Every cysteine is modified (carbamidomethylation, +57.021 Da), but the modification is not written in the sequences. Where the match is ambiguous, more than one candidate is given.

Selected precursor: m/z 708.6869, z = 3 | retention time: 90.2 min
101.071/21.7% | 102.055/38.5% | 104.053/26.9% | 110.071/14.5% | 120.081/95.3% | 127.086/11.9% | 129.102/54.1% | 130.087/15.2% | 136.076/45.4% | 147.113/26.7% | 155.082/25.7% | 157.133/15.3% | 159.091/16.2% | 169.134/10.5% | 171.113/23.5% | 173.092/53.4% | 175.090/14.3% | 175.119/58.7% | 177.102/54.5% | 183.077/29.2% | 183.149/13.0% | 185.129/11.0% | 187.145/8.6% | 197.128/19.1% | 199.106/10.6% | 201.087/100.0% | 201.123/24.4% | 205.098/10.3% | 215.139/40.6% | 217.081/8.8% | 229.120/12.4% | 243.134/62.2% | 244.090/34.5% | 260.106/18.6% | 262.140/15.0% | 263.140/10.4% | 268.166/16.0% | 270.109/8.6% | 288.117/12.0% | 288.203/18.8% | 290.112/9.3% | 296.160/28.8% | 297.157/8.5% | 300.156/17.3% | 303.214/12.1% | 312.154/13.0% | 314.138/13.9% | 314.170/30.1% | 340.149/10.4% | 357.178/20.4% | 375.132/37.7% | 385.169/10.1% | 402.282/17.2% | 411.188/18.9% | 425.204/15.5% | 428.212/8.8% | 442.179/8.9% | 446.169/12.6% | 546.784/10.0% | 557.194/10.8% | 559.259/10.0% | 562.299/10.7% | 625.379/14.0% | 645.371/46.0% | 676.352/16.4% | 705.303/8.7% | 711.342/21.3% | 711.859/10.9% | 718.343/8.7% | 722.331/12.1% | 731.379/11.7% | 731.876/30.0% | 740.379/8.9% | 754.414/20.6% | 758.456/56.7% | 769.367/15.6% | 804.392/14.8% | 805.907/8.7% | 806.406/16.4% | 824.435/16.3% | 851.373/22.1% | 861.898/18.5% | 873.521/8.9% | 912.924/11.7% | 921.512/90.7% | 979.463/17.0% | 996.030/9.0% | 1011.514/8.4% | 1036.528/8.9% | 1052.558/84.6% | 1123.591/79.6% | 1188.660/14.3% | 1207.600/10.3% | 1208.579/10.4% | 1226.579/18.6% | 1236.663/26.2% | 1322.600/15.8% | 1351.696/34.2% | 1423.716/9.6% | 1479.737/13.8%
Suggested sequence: EALEAMQDLAMYINEVKR [confident]
Modified residues: none
Elemental formula: C91H150N24O30S2
Calculated monoisotopic mass: 2123.0391 Da
Explained intensity: 58%
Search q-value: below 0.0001
Taxon: Homo sapiens
Neutral mass: 2123.039 Da
Residues the ladder does not order: E1-A2, E4-A5, N14-E15
Identified fragments: 175.12 y1; 303.21 y2; 402.28 y3; 645.37 y5; 758.46 y6; 921.51 y7; 1052.56 y8; 1123.59 y9; 562.30 y9(2+); 1236.66 y10; 1351.70 y11; 676.35 y11(2+); 1479.74 y12; 740.38 y12(2+); 805.91 y13(2+); 201.09 b2; 314.17 b3; 731.38 y12-H2O(2+); 731.88 y12-NH3(2+); 183.08 b2-H2O; 296.16 b3-H2O; 425.20 b4-H2O; 102.06 a1; 173.09 a2; 157.13 internal-AL-CO; 185.13 internal-AL; 201.12 internal-DL-CO; 215.14 internal-LE-CO; 229.12 internal-DL; 243.13 internal-LE; 244.09 internal-QD; 260.11 internal-MQ; 300.16 internal-DLA; 357.18 internal-QDL; 375.13 internal-MQD; 428.21 internal-QDLA; 446.17 internal-AMQD; 101.07 Imm-Q; 104.05 Imm-M; 136.08 Imm-Y; 806.41 y13(2+) M+1

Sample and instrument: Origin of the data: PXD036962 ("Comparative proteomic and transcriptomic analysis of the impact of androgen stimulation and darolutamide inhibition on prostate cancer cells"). The sample is from Homo sapiens. The sample: strain: VCaP; material: prostate cancer cell line. Proteins were subjected to digestion with trypsin. MS2 spectra: HCD, acquired on Q Exactive Plus.